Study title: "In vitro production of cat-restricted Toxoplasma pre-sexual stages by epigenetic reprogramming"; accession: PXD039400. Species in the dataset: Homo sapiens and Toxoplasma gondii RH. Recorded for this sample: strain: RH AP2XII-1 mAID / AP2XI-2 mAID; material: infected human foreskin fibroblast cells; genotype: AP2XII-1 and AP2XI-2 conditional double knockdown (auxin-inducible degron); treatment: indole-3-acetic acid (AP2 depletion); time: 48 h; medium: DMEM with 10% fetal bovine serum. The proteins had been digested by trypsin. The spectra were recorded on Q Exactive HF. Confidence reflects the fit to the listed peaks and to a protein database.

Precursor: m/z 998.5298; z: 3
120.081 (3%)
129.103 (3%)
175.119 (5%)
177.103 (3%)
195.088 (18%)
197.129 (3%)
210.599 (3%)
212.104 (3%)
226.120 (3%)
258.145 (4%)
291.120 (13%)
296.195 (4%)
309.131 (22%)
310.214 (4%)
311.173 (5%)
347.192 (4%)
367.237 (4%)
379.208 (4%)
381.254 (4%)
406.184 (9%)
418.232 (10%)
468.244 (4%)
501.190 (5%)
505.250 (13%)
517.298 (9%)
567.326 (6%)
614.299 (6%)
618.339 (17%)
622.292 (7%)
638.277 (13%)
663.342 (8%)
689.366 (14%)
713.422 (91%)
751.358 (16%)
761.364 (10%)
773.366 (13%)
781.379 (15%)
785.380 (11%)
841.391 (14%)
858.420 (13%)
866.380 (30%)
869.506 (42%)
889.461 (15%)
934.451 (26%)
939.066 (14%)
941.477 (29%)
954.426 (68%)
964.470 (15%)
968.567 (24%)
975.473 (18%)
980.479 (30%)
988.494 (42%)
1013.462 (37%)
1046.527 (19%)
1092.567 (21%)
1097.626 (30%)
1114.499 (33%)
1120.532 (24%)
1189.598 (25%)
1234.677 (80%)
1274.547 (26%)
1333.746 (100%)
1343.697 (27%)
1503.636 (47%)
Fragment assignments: 129.103: y(1)-H2O, 195.088: b(2), 197.129: int(PV), 212.104: int(NP), 258.145: y(2)-H2O, 291.120: b(3)-H2O, 296.195: int(VPV), 309.131: b(3), 310.214: int(PVI), 311.173: int(NPV), 347.192: y(3), 367.237: int(PVVA), 406.184: b(4), 418.232: y(4), 505.250: b(5), 517.298: y(5), 618.339: b(6), 689.366: b(7), 713.422: y(7), 781.379: b(16)^2, 869.506: y(9), 889.461: b(9), 968.567: y(10), 1097.626: y(11), 1189.598: b(12), 1234.677: y(12), 1333.746: y(13)
Matches:
1. GHNPVIAAEQTADGTVVVHEVGVPVVAAEK (prob. 99%)
Mods: none; Error: +1.9 ppm; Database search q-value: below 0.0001; Precursor neutral mass: 2992.568 Da